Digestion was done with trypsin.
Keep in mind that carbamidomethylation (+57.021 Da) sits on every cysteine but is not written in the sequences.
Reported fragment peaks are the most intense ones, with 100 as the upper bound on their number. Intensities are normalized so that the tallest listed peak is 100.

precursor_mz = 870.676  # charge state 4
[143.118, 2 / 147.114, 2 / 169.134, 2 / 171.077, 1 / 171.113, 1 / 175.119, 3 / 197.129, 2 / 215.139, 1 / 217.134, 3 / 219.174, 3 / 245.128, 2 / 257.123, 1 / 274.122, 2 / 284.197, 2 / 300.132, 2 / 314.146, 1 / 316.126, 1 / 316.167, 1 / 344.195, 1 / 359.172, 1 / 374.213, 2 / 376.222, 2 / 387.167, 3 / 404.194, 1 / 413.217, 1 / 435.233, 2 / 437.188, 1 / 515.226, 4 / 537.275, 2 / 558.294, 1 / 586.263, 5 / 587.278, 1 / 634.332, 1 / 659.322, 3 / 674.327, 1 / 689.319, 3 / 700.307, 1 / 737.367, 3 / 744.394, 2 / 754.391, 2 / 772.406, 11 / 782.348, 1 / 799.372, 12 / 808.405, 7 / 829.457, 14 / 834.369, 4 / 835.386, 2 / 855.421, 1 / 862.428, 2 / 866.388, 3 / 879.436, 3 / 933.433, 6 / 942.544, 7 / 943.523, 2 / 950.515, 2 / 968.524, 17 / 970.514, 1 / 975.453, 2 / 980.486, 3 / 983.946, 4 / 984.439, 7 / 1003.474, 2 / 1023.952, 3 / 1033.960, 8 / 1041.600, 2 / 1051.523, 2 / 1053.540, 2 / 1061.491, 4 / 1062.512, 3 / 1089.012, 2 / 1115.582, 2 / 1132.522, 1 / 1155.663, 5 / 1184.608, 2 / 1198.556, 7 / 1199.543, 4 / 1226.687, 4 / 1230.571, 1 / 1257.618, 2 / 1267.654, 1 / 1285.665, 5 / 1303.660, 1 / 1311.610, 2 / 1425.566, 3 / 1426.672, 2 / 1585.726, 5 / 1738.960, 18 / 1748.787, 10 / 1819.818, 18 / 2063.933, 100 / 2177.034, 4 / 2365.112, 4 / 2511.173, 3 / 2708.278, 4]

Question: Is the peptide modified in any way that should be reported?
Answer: No, none.

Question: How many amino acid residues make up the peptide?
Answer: Number of residues: 30.

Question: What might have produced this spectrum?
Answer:
1. LGLAGSCLPVFSTLPFAYCNIHQVCHYAQR - almost certain, 99%

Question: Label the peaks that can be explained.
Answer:
  2063.933 y(16)
  1819.818 y(14)
  968.524 b(10)
  772.406 b(8)
  1748.787 y(13)
  1198.556 y(9)
  984.439 y(15)²⁺+i
  933.433 y(7)
  1585.726 y(12)
  1285.665 b(13)-H2O
  834.369 y(6)
  2708.278 y(22)
  2177.034 y(17)
  2365.112 y(19)
  1061.491 y(8)
  983.946 y(15)²⁺
  175.119 y(1)
  1023.952 y(16)-NH3²⁺
  217.134 int(PF-CO)
  659.322 b(7)
  866.388 y(13)-NH3²⁺
  374.213 y(3)
  274.122 int(CL)
  143.118 a(2)
  245.128 int(PF)
  169.134 int(PV-CO)
  1184.608 b(12)-H2O
  197.129 int(PV)
  537.275 y(4)
  284.197 b(3)
  1115.582 b(11)
  950.515 b(10)-H2O
  754.391 b(8)-H2O
  1089.012 y(17)²⁺
  674.327 y(5)
  171.113 b(2)
  344.195 int(PVF)
  316.167 int(PFA)
  215.139 int(TL)
  1303.660 b(13)